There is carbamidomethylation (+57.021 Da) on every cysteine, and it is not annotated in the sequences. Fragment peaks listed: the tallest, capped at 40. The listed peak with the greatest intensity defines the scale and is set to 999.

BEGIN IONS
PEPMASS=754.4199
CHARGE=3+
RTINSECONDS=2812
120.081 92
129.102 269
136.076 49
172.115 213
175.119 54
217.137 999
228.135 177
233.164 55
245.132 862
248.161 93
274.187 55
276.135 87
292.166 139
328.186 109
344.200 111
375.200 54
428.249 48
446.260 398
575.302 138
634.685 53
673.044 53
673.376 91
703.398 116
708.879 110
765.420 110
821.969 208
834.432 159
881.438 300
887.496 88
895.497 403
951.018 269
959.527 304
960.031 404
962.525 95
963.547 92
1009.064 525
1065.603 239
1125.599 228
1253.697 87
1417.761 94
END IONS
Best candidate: MLVQFLLYKYKMKEPTTK [99%]
Modifications: none
Formula: C107H173N23O26S2
Calculated mass: 2260.2364 Da
Mass error: +0.7 ppm
Intensity explained: 86%
Backbone bonds with an ion: 15 of 17
Precursor neutral mass: 2260.238 Da
Identified fragments:
  248.161 y2
  446.260 y4
  575.302 y5
  703.398 y6
  834.432 y7
  962.525 y8
  1125.599 y9
  1253.697 y10
  708.879 y11 2+
  765.420 y12 2+
  821.969 y13 2+
  895.497 y14 2+
  959.527 y15 2+
  1009.064 y16 2+
  673.044 y16 3+
  1065.603 y17 2+
  245.132 b2
  344.200 b3
  129.102 y1-H2O
  428.249 y4-H2O
  951.018 y15-NH3 2+
  217.137 a2
  228.135 VQ internal
  276.135 QF internal
  292.166 YK internal
  375.200 VQF internal
  120.081 Imm-F
  136.076 Imm-Y
  673.376 y16 3+ M+1
  960.031 y15 2+ M+1

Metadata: Sample from Homo sapiens. enzyme=trypsin. Precursors were fragmented using HCD.